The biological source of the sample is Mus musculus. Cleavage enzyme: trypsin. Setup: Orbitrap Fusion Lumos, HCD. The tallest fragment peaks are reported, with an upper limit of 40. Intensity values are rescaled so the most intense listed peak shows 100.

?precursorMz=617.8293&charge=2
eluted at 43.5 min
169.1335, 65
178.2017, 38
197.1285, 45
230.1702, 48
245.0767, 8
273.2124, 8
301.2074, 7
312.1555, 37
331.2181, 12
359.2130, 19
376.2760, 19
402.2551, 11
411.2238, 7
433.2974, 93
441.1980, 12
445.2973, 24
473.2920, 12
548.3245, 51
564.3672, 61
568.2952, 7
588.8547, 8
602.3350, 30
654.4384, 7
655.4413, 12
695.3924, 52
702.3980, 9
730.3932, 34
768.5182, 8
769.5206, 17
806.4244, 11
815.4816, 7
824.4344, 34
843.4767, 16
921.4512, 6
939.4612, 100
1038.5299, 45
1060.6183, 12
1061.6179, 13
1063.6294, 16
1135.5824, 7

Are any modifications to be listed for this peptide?
Yes, modified as follows: a TMT 6/10/11-plex tag on K9.

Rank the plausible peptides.
VPVDEFDGK[+229.1629]
Probability: 99%

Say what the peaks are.
y6: 939.4612
y2: 433.2974
a2: 169.1335
y4: 695.3924
y3: 548.3245
whole tag: 230.1702
y7: 1038.5299
b2: 197.1285
int(PVD): 312.1555
y5: 824.4344
y1: 376.2760
int(PVDE): 441.1980
y5-18: 806.4244
int(DE): 245.0767
b4: 411.2238
y8^2+: 568.2952
y8: 1135.5824
y6-18: 921.4512

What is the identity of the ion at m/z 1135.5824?
The ion at m/z 1135.5824 is y8, corresponding to the last 8 residues (PVDEFDGK), charge 1+.

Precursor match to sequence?
Theoretical m/z 617.8295; mass error -0.3 ppm.

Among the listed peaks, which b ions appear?
b2 and b4.